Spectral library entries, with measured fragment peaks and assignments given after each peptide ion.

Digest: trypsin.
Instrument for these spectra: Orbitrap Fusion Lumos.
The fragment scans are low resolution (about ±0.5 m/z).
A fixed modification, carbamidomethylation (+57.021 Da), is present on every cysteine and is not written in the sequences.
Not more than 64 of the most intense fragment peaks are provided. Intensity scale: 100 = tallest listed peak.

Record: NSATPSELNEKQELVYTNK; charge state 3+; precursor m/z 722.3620
114.98; 11,
129.16; 64 (y1-18),
130.15; 14,
131.21; 8,
136.07; 13 (immonium Y),
147.10; 11 (y1),
157.15; 19,
158.21; 8,
167.06; 12,
172.99; 12,
174.07; 30 (a2),
184.08; 12 (b2-18),
185.12; 23 (b2-17),
199.14; 10,
202.16; 100 (b2),
203.10; 8,
226.08; 14,
227.17; 18,
228.17; 11,
237.33; 9,
242.12; 9,
244.13; 17 (y2-17),
245.21; 10,
255.12; 32 (b3-18),
256.17; 12,
261.10; 33 (y2),
273.09; 59 (b3),
296.07; 22,
314.16; 20,
329.13; 10,
356.07; 12 (b4-18),
362.26; 52 (y3),
363.19; 9 (y3 isotope),
374.11; 8 (b4),
427.26; 8,
441.57; 8,
507.20; 15 (y4-18),
525.29; 57 (y4),
526.19; 27 (y4 isotope),
570.01; 11,
598.27; 18 (y15^3+),
606.26; 8 (y5-18),
624.18; 19 (y5),
625.39; 14,
626.43; 21 (y10^2+),
635.43; 8,
670.20; 10 (b7-17),
675.67; 8,
682.89; 25,
707.57; 11,
737.22; 14 (y6),
738.37; 13,
740.26; 19 (y12^2+),
814.97; 8,
839.51; 11,
848.40; 31 (y14^2+),
867.30; 8,
888.08; 25,
896.25; 9,
897.00; 89,
897.70; 9,
925.71; 9,
938.41; 8,
947.43; 14 (y16^2+)
Confidence: almost certain, 99%

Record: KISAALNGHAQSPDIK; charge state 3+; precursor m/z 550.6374
110.05; 12 (immonium H),
129.12; 100 (y1-18),
130.09; 11,
130.97; 7,
147.09; 13 (y1),
159.04; 6,
183.13; 4,
185.06; 8,
195.16; 5,
197.12; 18,
212.04; 5,
224.08; 4 (b2-18),
229.12; 5,
230.16; 25,
242.24; 11 (b2),
260.18; 16 (y2),
266.09; 6,
283.13; 5,
299.16; 8 (y8^3+),
312.15; 5 (b3-17),
315.12; 4,
327.15; 6,
336.51; 4,
343.31; 9,
374.17; 4,
394.21; 5,
400.22; 6 (b4),
406.07; 5,
433.69; 5,
438.60; 10,
447.36; 5,
448.23; 13 (y8^2+),
476.40; 21,
493.41; 7,
520.21; 7,
534.27; 13,
545.21; 16,
558.36; 9,
559.12; 16,
568.37; 7,
582.01; 25,
590.72; 34 (y11^2+),
617.20; 6,
622.19; 6,
625.69; 8 (y12^2+),
654.06; 6,
670.21; 7,
676.50; 7,
682.41; 4,
687.36; 22 (y6),
696.26; 23,
705.09; 32 (y14^2+),
756.19; 6,
757.26; 19,
758.28; 9,
761.65; 13 (y15^2+),
763.38; 4,
807.60; 4,
826.19; 6,
851.89; 7,
859.47; 4,
895.38; 5 (y8),
902.34; 4,
1067.40; 7
Confidence: almost certain, 99%

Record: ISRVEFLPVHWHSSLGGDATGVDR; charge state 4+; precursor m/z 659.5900
101.03; 64,
102.26; 17,
110.05; 45 (immonium H),
120.02; 21 (immonium F),
129.12; 18,
130.06; 22,
147.18; 28,
169.13; 25,
173.12; 18 (a2),
175.06; 51 (y1),
183.12; 17 (b2-18),
186.02; 55,
198.08; 19,
201.20; 27 (b2),
229.18; 22,
230.11; 35,
242.10; 25,
269.22; 19,
273.23; 21,
287.26; 21,
300.94; 17,
309.10; 23,
317.16; 33,
324.12; 43,
352.91; 29,
353.72; 20,
377.09; 22,
402.17; 24,
409.91; 31,
411.02; 27,
446.25; 60 (y4),
447.19; 25 (y4 isotope),
450.85; 26,
466.09; 17,
505.14; 20,
528.28; 26,
529.77; 44,
531.23; 29,
547.29; 100 (y5),
548.23; 29 (y5 isotope),
585.29; 34 (b5),
586.40; 39,
587.07; 32,
590.08; 44 (b10^2+),
611.65; 40,
618.11; 40,
662.17; 30,
673.86; 32,
697.34; 28,
726.05; 28,
732.42; 46 (b6),
733.34; 50 (y7),
735.17; 46,
752.08; 50,
782.50; 97,
786.09; 33,
829.95; 41,
838.10; 60,
845.38; 38 (b7),
846.45; 81,
847.23; 68,
896.59; 31,
897.20; 29,
916.92; 29
Confidence: almost certain, 99%

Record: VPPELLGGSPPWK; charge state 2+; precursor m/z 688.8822
120.07; 5,
126.07; 6,
129.09; 5 (y1-18),
130.19; 5,
147.13; 11 (y1),
169.15; 42 (a2),
177.15; 2,
187.06; 5,
195.10; 6,
197.10; 30 (b2),
199.10; 3,
200.20; 3,
227.05; 16,
227.83; 3,
233.17; 11,
234.10; 3,
237.18; 3,
244.07; 4,
284.18; 4,
288.26; 3,
302.05; 4,
310.29; 2,
324.22; 11,
340.24; 12,
367.05; 3,
376.17; 5,
395.19; 2 (a4),
399.18; 5,
424.58; 8,
430.43; 5,
437.32; 10,
451.32; 4,
455.25; 3,
472.29; 3,
517.76; 3,
519.16; 3,
522.32; 7,
527.24; 80 (y4),
536.20; 3 (b5),
550.33; 7,
581.84; 6,
590.73; 16 (y11^2+),
614.31; 7 (y5),
624.27; 8,
639.32; 100 (y12^2+),
640.33; 5,
645.36; 6,
671.26; 6 (y6),
706.34; 5 (b7),
715.17; 3,
728.29; 31 (y7),
733.37; 10,
751.34; 27,
766.28; 4,
799.29; 2,
812.30; 3,
823.34; 2 (y8-18),
834.85; 3,
838.24; 2,
841.43; 30 (y8),
954.54; 5 (y9),
997.90; 3,
1162.70; 3,
1180.65; 12 (y11)
Confidence: almost certain, 99%

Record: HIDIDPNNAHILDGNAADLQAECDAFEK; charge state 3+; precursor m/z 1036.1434
110.06; 100 (immonium H),
129.05; 7 (y1-18),
147.06; 8 (y1),
166.05; 5,
178.09; 17,
212.19; 6 (y3^2+),
223.11; 91 (a2),
224.29; 13,
234.17; 7,
240.10; 7 (b4^2+),
251.13; 58 (b2),
258.18; 7 (y2-18),
276.23; 7 (y2),
276.97; 9,
308.88; 6,
326.44; 11,
329.39; 7,
347.14; 17,
348.13; 17 (b3-18),
366.08; 11 (b3),
380.33; 6,
387.17; 5,
412.16; 5,
423.18; 15 (y3),
440.05; 8,
457.81; 8,
476.13; 7,
479.07; 6 (b4),
479.91; 7,
494.45; 20 (y4),
496.43; 6,
534.22; 13,
542.00; 11,
550.93; 7,
564.46; 18 (b10^2+),
586.26; 10,
587.23; 7,
594.24; 43 (b5),
595.27; 17 (b5 isotope),
620.62; 10 (b11^2+),
633.33; 9 (b18^3+),
647.10; 8,
677.68; 7,
721.18; 6,
758.54; 5,
762.38; 6,
769.47; 13 (y6),
797.72; 5,
804.30; 5,
806.16; 5 (y22^3+),
820.37; 17,
832.31; 8,
839.85; 5,
875.31; 10,
877.01; 17 (y24^3+),
895.78; 6,
898.41; 19 (y7),
899.19; 6,
949.16; 10 (b18^2+),
969.25; 9 (y8),
990.21; 7,
992.78; 5,
1396.42; 6 (y12),
1639.57; 7 (b15)
Confidence: almost certain, 99%

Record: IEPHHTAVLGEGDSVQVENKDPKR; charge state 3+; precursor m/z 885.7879
137.97; 5,
165.94; 10,
175.15; 6 (y1),
182.02; 7,
215.59; 25,
220.20; 10,
228.18; 31,
234.28; 10,
235.32; 36,
238.99; 30 (b4^2+),
242.99; 19 (b2),
248.95; 5,
292.17; 8,
344.11; 6,
366.12; 9,
379.42; 10 (y6^2+),
383.50; 9,
400.25; 100 (y3),
404.04; 10,
407.18; 13,
409.15; 11,
426.98; 11,
446.06; 13,
451.04; 11,
469.54; 5,
471.94; 11,
498.43; 6 (y4-17),
507.40; 10,
515.54; 19,
523.16; 13,
548.23; 14,
556.98; 12,
557.78; 10,
584.01; 12,
587.18; 10,
592.89; 18 (b11^2+),
601.37; 27,
614.00; 9,
622.12; 10,
625.70; 10,
656.67; 9,
661.71; 8,
677.09; 15,
679.00; 15 (b13^2+),
713.28; 10,
714.25; 12,
715.37; 32 (b6),
721.56; 13,
739.33; 13 (y6-18),
758.54; 10,
766.59; 12,
772.87; 7 (y21^3+),
790.26; 26,
805.40; 17 (y22^3+),
813.48; 8,
828.27; 9,
830.66; 17,
867.54; 10 (b8-18),
870.21; 11,
897.44; 9,
942.57; 8,
955.33; 8,
985.34; 6 (y8),
1185.87; 6
Confidence: almost certain, 99%